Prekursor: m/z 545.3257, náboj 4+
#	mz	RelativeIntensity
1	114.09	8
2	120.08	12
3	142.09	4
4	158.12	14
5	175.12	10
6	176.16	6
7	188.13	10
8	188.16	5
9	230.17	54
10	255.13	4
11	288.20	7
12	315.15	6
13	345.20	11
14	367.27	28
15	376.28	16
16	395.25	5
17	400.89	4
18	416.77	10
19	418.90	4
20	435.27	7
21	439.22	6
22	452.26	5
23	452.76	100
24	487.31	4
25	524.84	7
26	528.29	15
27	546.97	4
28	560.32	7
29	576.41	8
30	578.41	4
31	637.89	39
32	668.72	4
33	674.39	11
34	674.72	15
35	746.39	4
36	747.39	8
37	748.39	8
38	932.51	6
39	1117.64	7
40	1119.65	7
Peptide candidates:
1) [TMT6plex]-DSK[TMT6plex]DPESLDK[TMT6plex]K[TMT6plex] (high, 99%)
Modified residues: a TMT 6/10/11-plex tag on the N-terminus, a TMT 6/10/11-plex tag on K3, a TMT 6/10/11-plex tag on K10 and a TMT 6/10/11-plex tag on K11 | Formula: C84[13C]16H168N18[15N]4O30 | Mass error: +1.0 ppm | Backbone bonds with an ion: 6 of 10 | Organism: Mus musculus | Neutral mass: 2177.274 Da
Identified fragments: 376.28 (y1) | 367.27 (y2²⁺) | 524.84 (y5²⁺) | 637.89 (y7²⁺) | 345.20 (b1) | 395.25 (b3²⁺) | 452.76 (b4²⁺) | 560.32 (internal SK[TMT6plex]D) | 230.17 (cleaved tag)

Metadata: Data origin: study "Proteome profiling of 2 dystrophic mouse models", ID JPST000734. Organism of origin: Mus musculus. Experimental condition: strain: C57BL/6 background; material: tibialis anterior muscle; health: mixed: healthy and Duchenne muscular dystrophy models; multiplexed genotypes: wild type, mdx, mdx52 (3 mice each); fraction: IEF fraction 58. The digestion used trypsin. Acquisition details: instrument Q Exactive, fragmentation HCD.